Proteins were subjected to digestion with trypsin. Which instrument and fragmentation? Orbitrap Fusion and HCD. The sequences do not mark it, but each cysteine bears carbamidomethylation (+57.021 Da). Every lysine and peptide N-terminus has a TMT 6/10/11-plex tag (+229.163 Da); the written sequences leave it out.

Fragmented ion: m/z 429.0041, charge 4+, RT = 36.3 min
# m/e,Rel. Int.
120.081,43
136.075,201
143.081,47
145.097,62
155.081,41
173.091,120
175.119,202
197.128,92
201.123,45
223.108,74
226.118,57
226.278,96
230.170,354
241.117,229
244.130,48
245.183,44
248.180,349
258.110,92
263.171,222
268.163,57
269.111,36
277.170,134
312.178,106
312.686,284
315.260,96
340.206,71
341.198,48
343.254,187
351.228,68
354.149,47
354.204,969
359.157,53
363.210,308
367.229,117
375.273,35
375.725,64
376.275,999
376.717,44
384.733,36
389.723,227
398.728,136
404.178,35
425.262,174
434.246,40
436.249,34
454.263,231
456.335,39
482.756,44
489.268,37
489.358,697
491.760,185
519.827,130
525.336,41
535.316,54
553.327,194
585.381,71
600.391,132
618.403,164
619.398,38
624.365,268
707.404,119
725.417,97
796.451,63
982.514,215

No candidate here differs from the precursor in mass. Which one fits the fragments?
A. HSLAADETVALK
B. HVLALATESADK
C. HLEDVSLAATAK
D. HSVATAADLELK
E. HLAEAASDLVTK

Answer: D
Matched fragment ions of the b and y series: 5 for A, 3 for B, 3 for C, 17 for D and 2 for E.

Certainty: very strong, 99%
Peak annotations:
  376.275 y1
  489.358 y2
  245.183 y2++
  618.403 y3
  367.229 b1
  454.263 b2
  553.327 b3
  277.170 b3++
  624.365 b4
  312.686 b4++
  725.417 b5
  363.210 b5++
  796.451 b6
  398.728 b6++
  434.246 b7++
  982.514 b8
  491.760 b8++
  600.391 y3-H2O
  436.249 b2-H2O
  535.316 b3-H2O
  268.163 b3-H2O++
  707.404 b5-H2O
  354.204 b5-H2O++
  389.723 b6-H2O++
  482.756 b8-H2O++
  525.336 a3
  143.081 int. AA
  145.097 int. AT-CO
  155.081 int. AT-H2O
  173.091 int. AT
  226.118 int. ATA-H2O
  244.130 int. ATA
  258.110 int. AAD
  359.157 int. TAAD
  230.170 cleaved tag